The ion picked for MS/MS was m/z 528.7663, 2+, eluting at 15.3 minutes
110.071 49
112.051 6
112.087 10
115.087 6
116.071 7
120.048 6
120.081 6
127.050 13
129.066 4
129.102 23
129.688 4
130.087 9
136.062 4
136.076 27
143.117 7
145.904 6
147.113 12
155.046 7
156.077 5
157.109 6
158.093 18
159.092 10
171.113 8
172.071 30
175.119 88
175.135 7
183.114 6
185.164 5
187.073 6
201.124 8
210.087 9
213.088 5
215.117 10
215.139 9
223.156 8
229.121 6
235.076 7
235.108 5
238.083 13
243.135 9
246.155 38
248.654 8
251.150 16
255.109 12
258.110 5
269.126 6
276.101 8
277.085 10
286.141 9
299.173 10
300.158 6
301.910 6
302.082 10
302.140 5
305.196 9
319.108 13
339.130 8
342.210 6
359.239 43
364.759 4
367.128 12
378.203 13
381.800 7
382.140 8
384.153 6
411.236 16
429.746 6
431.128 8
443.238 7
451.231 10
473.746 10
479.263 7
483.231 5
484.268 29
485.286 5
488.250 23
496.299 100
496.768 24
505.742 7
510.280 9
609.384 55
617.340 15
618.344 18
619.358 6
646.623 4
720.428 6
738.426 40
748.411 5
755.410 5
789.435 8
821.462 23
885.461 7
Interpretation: GNM(ox)ELHLAR, confident
PTMs: oxidation on M3
Chemical formula: C43H73N15O14S
Error: -0.2 ppm
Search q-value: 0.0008
Measured neutral mass: 1055.518 Da
Peptide ends: one end was not made by the enzyme
Marked peaks:
mz,ion
110.071,immonium H
112.087,immonium R-NH3
155.046,b2-NH3
157.109,y1-H2O
158.093,y1-NH3
172.071,b2
175.119,y1
215.139,int(EL-CO)
223.156,int(LH-CO)
243.135,int(EL)
246.155,y2
248.654,y4^2+
251.150,int(LH)
255.109,b3-CH4SO
277.085,int(M(ox)E)
302.082,b3-NH3
305.196,y5^2+
319.108,b3
342.210,y3-NH3
359.239,y3
384.153,b4-CH4SO
411.236,y7-CH4SO^2+
431.128,b4-NH3
443.238,y7^2+
496.299,y4
496.768,parent-CH4SO^2+
609.384,y5
738.426,y6
821.462,y7-CH4SO
885.461,y7

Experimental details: Proteolysis was carried out with trypsin. Mass spectrometer Q Exactive, fragmentation HCD.